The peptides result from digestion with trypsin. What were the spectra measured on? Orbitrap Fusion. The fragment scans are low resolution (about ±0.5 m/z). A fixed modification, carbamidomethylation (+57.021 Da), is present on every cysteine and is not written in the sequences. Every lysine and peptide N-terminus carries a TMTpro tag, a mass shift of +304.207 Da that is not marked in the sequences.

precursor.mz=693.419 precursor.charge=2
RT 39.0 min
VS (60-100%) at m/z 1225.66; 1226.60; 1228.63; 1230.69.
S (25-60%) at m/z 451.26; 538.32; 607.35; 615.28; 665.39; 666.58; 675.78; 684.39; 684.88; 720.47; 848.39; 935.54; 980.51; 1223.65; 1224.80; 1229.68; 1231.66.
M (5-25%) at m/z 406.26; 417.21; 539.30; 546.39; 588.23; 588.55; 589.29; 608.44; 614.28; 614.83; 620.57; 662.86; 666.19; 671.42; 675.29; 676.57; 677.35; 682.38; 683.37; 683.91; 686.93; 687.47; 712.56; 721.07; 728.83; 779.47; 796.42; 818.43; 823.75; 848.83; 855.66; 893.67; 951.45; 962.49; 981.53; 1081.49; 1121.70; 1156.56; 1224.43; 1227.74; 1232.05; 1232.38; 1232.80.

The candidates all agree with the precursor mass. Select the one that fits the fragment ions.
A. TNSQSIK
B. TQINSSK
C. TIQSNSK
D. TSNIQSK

Option: D; peptide: TSNIQSK. How many b and y ions does each candidate match? 6 for A, 6 for B, 6 for C and 11 for D.

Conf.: near certain, 99%
Assignments:
- 406.26: b1
- 451.26: y1
- 538.32: y2
- 539.30: y2 M+1
- 607.35: b3
- 608.44: b3 M+1
- 684.39: prec-H2O^2+
- 720.47: b4
- 779.47: y4
- 848.39: b5
- 893.67: y5
- 935.54: b6
- 980.51: y6
- 981.53: y6 M+1